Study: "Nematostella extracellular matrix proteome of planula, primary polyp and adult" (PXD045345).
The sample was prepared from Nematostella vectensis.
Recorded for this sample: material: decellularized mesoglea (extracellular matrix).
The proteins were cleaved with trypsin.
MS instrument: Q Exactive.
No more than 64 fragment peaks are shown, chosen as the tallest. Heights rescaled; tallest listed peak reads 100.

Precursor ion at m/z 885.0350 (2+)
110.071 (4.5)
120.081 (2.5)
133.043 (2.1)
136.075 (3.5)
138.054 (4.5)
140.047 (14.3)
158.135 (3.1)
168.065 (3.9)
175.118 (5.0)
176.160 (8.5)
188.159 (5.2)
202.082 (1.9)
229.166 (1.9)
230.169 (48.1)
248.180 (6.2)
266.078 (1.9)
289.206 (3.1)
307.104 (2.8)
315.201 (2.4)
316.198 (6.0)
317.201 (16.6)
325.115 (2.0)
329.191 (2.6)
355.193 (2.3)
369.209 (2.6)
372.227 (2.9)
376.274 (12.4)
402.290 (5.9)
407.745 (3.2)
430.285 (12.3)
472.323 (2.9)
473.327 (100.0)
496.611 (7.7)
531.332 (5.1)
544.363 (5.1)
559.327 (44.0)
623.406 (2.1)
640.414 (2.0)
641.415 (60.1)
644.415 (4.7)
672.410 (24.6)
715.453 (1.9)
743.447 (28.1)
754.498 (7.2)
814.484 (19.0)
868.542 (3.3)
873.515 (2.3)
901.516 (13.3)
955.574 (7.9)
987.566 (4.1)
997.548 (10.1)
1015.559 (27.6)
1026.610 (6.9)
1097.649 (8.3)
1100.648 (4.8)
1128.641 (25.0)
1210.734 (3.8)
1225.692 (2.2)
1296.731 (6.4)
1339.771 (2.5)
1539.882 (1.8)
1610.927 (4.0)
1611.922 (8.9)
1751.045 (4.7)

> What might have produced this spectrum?
[TMT6plex]-SIEIAASNLPAPK[TMT6plex] 99%

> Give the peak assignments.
[(202.08, "internal SN"), (230.17, "cleaved tag"), (289.21, "a1"), (317.20, "b1"), (376.27, "y1"), (402.29, "a2"), (430.29, "b2"), (473.33, "y2"), (531.33, "a3"), (544.36, "y3"), (559.33, "b3"), (623.41, "y4-H2O"), (641.42, "y4"), (644.42, "a4"), (672.41, "b4"), (715.45, "a5"), (743.45, "b5"), (754.50, "y5"), (814.48, "b6"), (868.54, "y6"), (873.52, "a7"), (901.52, "b7"), (955.57, "y7"), (987.57, "a8"), (997.55, "b8-H2O"), (1015.56, "b8"), (1026.61, "y8"), (1097.65, "y9"), (1100.65, "a9"), (1128.64, "b9"), (1210.73, "y10"), (1225.69, "b10"), (1296.73, "b11"), (1339.77, "y11")]

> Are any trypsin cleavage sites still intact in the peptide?
It has none.